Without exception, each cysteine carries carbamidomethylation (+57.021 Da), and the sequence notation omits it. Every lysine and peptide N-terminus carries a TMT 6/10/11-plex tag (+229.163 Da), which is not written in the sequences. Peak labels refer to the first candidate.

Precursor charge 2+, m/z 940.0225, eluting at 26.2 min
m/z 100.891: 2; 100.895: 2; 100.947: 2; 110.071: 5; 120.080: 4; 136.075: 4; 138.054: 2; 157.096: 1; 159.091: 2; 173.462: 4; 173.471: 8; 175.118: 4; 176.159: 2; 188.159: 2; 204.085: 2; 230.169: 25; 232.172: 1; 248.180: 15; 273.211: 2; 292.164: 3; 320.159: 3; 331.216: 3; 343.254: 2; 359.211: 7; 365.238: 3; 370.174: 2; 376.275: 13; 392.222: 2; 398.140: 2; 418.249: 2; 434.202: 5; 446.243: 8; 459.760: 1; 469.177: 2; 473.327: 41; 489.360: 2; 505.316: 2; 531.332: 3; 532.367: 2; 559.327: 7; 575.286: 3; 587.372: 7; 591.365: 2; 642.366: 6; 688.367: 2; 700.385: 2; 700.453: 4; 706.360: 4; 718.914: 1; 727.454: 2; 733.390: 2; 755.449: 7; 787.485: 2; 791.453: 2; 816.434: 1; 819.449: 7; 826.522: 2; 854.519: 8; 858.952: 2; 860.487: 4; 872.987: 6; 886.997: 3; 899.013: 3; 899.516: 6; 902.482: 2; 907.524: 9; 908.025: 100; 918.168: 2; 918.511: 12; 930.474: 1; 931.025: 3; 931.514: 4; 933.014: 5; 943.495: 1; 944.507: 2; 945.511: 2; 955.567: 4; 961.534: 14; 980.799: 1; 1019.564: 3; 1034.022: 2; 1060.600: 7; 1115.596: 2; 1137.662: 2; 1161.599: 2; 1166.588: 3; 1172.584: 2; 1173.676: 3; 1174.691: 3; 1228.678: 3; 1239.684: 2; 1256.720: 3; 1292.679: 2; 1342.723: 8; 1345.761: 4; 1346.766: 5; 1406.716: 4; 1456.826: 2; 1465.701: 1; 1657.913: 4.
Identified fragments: 230.169 = intact tag, 331.216 = a1, 359.211 = b1, 376.275 = y1, 418.249 = a2, 446.243 = b2, 473.327 = y2, 531.332 = a3, 559.327 = b3, 587.372 = y3, 642.366 = b4-CH4SO, 700.453 = y4, 706.360 = b4, 755.449 = b5-CH4SO, 791.453 = a5, 819.449 = b5, 854.519 = b6-CH4SO, 860.487 = y5, 908.025 = precursor-CH4SO^2+, 918.511 = b6, 931.025 = precursor-H2O^2+, 931.514 = precursor-NH3^2+, 944.507 = y6-NH3, 945.511 = y6-NH3 isotope, 955.567 = b7-CH4SO, 961.534 = y6, 1019.564 = b7, 1060.600 = y7, 1115.596 = b8-CH4SO, 1161.599 = b8-H2O, 1173.676 = y8, 1228.678 = b9-CH4SO, 1256.720 = y9-CH4SO, 1292.679 = b9, 1342.723 = b10-CH4SO, 1406.716 = b10, 1456.826 = y11-CH4SO
First choice: ESLM(+15.99)LVTCLNPK, 99%
PTMs: oxidation on M4
Molecular formula: C76[13C]8H145N17[15N]2O24S2
Precursor mass error: -3.0 ppm
From protein: fumarate hydratase (CTHT_0012530, G0S168)
Observed mass: 1878.030 Da

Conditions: This one is from Thermochaetoides thermophila. Conditions of this sample: strain: CGMCC 3.17990; material: mycelium; medium: CCM medium; time: 3 days growth; temperature: 30, 50 and 55 °C mixed in one TMT set; fraction: 18. Proteolysis: trypsin. Data were collected with HCD fragmentation on Q Exactive Plus.